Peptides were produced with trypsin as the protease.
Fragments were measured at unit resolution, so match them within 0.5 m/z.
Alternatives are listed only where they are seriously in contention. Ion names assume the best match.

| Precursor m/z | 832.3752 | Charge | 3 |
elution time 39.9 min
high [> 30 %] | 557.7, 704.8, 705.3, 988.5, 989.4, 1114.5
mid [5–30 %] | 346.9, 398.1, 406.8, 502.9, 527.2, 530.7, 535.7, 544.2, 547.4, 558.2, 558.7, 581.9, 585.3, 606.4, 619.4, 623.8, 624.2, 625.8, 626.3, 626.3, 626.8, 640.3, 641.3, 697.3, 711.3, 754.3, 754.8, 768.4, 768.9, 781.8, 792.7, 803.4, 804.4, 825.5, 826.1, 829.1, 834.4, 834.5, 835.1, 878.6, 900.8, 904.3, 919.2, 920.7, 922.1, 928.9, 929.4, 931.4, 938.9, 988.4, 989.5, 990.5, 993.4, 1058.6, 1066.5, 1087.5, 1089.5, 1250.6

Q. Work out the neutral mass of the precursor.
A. (m/z − 1.00728) × 3 = 2494.104 Da.

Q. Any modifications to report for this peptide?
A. Yes; oxidation on M5, carbamidomethylation on C8 and carbamidomethylation on C19.

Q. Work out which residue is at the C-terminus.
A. Lysine, i.e. K.

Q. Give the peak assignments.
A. 988.5 = y8; 989.4 = y8+i; 1114.5 = b10; 705.3 = b12(2+); 557.7 = b10(2+); 623.8 = b11(2+); 803.4 = y6; 754.8 = b13(2+); 544.2 = y9(2+); 527.2 = y4; 640.3 = y5; 697.3 = b6; 1066.5 = b18(2+); 1087.5 = y9; 625.8 = y10(2+); 768.4 = b7; 931.4 = y7; 641.3 = y5+i; 928.9 = b16(2+); 804.4 = y6+i; 1250.6 = y10

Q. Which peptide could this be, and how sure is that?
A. VTHLM[Oxidation]VAC[Carbamidomethyl]EGMYVGQYIYC[Carbamidomethyl]GK (0.98)

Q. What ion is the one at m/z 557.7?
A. mz=557.7; ion=b10(2+); description=the first 10 residues (VTHLMVACEG), charge 2+

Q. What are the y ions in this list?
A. y4, y5, y6, y7, y8, y9 and y10.

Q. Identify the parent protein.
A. 60S large subunit ribosomal protein uL2 (A0A7L5NWP8), residues 72 to 92.